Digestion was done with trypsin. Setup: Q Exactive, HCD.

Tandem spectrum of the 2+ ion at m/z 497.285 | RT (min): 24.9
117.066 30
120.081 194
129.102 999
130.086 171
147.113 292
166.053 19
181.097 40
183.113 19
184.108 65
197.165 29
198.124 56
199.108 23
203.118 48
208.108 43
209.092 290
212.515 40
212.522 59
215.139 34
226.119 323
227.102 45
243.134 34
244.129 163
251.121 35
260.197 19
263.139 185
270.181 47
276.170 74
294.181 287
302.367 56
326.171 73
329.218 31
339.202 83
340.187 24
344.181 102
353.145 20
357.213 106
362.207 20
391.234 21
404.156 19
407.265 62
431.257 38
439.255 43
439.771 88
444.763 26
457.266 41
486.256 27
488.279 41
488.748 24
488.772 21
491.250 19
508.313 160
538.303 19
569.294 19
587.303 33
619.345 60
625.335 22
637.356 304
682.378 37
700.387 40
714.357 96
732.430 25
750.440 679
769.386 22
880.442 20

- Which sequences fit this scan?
  - DKLETLFK - 0.99

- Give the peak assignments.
  * 129.10 = y1-H2O
* 750.44 = y6
* 226.12 = b2-H2O
* 637.36 = y5
* 147.11 = y1
* 294.18 = y2
* 120.08 = imm(F)
* 130.09 = y1-NH3
* 244.13 = b2
* 508.31 = y4
* 357.21 = b3
* 344.18 = LET internal
* 439.77 = y7++
* 339.20 = b3-H2O
* 276.17 = y2-H2O
* 326.17 = LET-H2O internal
* 407.27 = y3
* 619.35 = y5-H2O
* 227.10 = b2-NH3
* 457.27 = LETL internal
* 488.28 = prec-H2O++
* 700.39 = b6
* 431.26 = y7-NH3++
* 682.38 = b6-H2O
* 215.14 = TL internal
* 243.13 = LE internal
* 587.30 = b5
* 329.22 = a3
* 486.26 = b4
* 732.43 = y6-H2O
* 340.19 = b3-NH3
* 488.77 = prec-NH3++
* 362.21 = TLF internal
* 491.25 = ETLF internal
* 569.29 = b5-H2O